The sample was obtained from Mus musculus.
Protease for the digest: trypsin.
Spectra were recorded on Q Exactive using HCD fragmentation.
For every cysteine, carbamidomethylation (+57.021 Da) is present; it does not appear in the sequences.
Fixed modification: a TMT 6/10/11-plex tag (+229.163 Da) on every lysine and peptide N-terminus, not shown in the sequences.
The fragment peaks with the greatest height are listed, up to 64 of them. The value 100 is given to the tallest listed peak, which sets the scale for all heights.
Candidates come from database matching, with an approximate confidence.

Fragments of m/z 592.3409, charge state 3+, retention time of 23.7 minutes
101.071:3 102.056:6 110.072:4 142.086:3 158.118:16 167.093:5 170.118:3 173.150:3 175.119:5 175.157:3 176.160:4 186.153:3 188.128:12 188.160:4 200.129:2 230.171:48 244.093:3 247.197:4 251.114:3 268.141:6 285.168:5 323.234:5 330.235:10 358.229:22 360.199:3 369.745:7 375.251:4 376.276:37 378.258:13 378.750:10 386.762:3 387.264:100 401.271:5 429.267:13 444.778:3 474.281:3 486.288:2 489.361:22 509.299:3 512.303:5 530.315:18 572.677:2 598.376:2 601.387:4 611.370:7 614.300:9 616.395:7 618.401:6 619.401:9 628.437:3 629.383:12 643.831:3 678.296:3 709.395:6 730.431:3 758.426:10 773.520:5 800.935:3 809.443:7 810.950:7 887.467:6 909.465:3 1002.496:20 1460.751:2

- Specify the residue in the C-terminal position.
  The residue is lysine (K).

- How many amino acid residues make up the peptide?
  11 residues.

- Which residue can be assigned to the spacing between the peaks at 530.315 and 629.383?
  gap=99.068; residue=valine (V); residue mass=99.068

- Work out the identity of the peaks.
  376.276 y1 +K; 489.361 y2 +I; 323.234 y3(2+) +R; 773.520 y4 +Q; 387.264 y4(2+); 444.778 y5(2+) +D; 509.299 y6(2+) +E; 709.395 y10(2+); 358.229 b1 +Q; 429.267 b2 +A; 530.315 b3 +T; 629.383 b4 +V; 758.426 b5 +E; 887.467 b6 +E; 1002.496 b7 +D; 643.831 b9(2+) +QR; 628.437 y3-NH3; 378.750 y4-NH3(2+); 512.303 b3-H2O; 611.370 b4-H2O; 330.235 a1; 401.271 a2; 601.387 a4; 730.431 a5; 244.093 DQ internal; 285.168 QR internal; 101.071 immonium Q; 102.056 immonium E; 230.171 whole tag

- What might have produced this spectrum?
  QATVEEDQRIK 0.99

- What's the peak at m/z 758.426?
  Ion b5 is the peak at m/z 758.426: the first 5 residues (QATVE), charge 1+.

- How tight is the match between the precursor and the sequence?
  We calculate m/z 592.3403, so the error is +1.0 ppm.

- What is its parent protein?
  Titin (Ttn, A2ASS6), residues 33770 to 33780.